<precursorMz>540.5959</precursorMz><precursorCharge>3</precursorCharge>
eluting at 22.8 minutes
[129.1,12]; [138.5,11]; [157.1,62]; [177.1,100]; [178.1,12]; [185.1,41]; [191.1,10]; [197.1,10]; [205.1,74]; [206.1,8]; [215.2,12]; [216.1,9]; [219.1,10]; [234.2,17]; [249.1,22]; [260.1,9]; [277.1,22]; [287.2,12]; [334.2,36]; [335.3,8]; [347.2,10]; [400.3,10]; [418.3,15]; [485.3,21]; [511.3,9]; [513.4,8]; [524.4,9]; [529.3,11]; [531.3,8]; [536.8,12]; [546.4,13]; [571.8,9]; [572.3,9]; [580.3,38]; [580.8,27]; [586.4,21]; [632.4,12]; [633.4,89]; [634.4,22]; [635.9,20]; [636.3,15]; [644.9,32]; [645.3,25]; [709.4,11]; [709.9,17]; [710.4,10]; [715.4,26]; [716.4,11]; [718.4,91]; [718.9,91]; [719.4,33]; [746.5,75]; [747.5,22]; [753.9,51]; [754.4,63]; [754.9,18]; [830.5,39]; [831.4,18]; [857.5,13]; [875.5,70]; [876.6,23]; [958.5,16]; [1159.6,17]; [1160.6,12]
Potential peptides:
1. LAFESNKDETYFR (almost certain, 99%)
Modified residues: none
Chemical formula: C73H106N18O24
Theoretical neutral mass: 1618.7627 Da
Matched intensity: 31%
Cleavages seen: 10 of 12
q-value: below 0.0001
Protein: Regulatory protein ArsR (Nmar_1628, A9A646)
Location: 484-496
Order taken from the database: Y11-R13
Annotation:
157.1	a2 or y1-H2O
185.1	b2
485.3	y3
531.3	b5-NH3
536.8	y8++
580.3	y9++
586.4	y4
644.9	y10++
715.4	y5
716.4	y5 M+1
718.4	y11++
753.9	y12++
830.5	y6
831.4	y6 M+1
958.5	y7
1159.6	y9
1160.6	y9 M+1

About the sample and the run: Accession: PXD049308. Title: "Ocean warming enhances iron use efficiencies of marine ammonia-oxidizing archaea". The sample material stems from Nitrosopumilus maritimus SCM1. Sample conditions: strain: SCM1; material: whole cells; medium: trace metal clean medium with 1 mM ammonia. The digest was prepared with trypsin. MS used: Orbitrap Fusion. Expect fragment mass errors of up to 0.5 m/z.